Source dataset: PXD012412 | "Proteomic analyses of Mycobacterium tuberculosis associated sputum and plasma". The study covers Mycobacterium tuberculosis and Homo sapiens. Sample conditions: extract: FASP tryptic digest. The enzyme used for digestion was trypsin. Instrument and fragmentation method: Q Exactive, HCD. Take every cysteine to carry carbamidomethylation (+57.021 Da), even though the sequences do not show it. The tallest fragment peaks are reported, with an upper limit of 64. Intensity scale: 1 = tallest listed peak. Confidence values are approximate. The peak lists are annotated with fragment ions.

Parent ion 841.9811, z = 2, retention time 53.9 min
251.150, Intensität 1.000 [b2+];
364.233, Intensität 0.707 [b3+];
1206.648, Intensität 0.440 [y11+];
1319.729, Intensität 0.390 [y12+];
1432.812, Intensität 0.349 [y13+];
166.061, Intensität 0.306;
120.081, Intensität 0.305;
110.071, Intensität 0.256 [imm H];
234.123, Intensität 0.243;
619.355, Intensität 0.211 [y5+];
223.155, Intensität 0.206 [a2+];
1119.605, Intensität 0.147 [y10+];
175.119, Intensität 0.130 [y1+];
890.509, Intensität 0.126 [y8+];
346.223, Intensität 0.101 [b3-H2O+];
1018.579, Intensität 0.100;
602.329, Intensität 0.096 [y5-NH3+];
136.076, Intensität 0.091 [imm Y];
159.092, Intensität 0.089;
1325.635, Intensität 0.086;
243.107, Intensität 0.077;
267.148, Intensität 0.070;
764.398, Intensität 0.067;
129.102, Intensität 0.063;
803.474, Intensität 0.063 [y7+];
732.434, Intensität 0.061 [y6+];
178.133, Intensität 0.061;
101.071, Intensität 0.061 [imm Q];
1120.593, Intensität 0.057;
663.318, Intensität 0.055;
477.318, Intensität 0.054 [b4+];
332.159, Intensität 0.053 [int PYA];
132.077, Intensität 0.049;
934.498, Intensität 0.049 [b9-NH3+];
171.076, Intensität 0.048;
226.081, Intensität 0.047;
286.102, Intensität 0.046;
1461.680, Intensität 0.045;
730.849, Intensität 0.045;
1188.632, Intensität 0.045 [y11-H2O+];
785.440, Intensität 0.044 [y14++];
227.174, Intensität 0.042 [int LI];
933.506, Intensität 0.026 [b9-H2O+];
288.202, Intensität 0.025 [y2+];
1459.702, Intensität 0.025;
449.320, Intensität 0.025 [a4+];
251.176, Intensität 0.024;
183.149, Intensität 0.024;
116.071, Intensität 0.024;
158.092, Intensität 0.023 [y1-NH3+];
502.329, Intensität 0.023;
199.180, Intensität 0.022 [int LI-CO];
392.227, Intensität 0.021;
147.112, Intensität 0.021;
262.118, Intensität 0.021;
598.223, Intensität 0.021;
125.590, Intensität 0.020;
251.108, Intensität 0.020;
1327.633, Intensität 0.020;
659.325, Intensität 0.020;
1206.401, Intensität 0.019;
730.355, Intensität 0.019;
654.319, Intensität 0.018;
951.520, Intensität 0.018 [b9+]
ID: IHLISTQSAIPYALR
Certainty: almost certain
Modified residues: none; Formula: C77H127N21O21; Precursor error: -2.3 ppm; Matched intensity: 69%; Bonds covered: 11 of 14; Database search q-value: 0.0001; Protein: Fibrinogen gamma chain (FGG, P02679); Neutral mass: 1681.948 Da; Residues whose order the peaks leave open: T6-Q7, P11-A13